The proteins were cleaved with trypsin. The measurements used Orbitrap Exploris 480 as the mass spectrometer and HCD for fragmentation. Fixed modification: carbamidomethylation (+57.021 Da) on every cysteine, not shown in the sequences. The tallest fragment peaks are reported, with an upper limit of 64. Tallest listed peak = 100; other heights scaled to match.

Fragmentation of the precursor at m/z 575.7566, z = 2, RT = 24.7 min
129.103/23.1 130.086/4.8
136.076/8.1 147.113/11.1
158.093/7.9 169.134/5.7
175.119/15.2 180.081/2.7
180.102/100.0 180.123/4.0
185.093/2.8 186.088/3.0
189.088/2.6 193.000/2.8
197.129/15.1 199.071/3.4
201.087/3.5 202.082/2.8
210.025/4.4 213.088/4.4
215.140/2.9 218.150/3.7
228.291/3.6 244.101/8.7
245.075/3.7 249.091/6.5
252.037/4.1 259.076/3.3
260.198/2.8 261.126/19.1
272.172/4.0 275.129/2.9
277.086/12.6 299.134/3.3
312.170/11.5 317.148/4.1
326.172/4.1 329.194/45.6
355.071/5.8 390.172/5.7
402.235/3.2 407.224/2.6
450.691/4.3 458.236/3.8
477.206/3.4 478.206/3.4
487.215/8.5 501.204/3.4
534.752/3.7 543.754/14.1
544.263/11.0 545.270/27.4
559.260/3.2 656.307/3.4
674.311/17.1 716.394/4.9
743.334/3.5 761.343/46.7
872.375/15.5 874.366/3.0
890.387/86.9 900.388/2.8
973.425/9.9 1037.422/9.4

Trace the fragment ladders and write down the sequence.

The 2+ precursor ion, m/z 575.7566, has neutral mass 1149.499 Da.

y-ion series, C-terminus onward, starting at 19.018 (water plus a proton):
y1 175.119: +156.101 = R
y3 329.194: +154.075 = maybe G + P; order not shown
y4 458.236: +129.042 = E
y5 545.270: +87.034 = S
y6 674.311: +129.041 = E
y7 761.343: +87.032 = S
y8 890.387: +129.044 = E
y9 1037.422: +147.035 = M(+15.99)
Intact peptide (MH+) less the final y ion: 113.08 = L/I

b ions read from the N-terminal end; the starting point is a proton (1.007):
b2 261.126: +260.119 = maybe L/I + M(+15.99), or P + Y; order not shown
b3 390.172: +129.046 = E
b4 477.206: +87.034 = S

So far the sequence reads LM(ox)ESESE{154.075}R, with masses in place of the unread parts. I and L are not distinguished.

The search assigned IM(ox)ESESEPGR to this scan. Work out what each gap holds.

PG weighs 154.074, for the gap of 154.075.
Peptide mass: 1149.497 Da (calculated).

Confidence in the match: 99%
What each peak is: y1-NH3 at 158.093, y1 at 175.119, b2-CH4SO at 197.129, internal M(ox)E-CO at 249.091, internal M(ox)E-H2O at 259.076, b2 at 261.126, internal M(ox)E at 277.086, y3-NH3 at 312.170, b3-CH4SO at 326.172, y3 at 329.194, b3 at 390.172, y4 at 458.236, b4 at 477.206, p-CH4SO 2+ at 543.754, y5 at 545.270, y6 at 674.311, y7-H2O at 743.334, y7 at 761.343, y8-H2O at 872.375, y8 at 890.387, y9-CH4SO at 973.425, y9 at 1037.422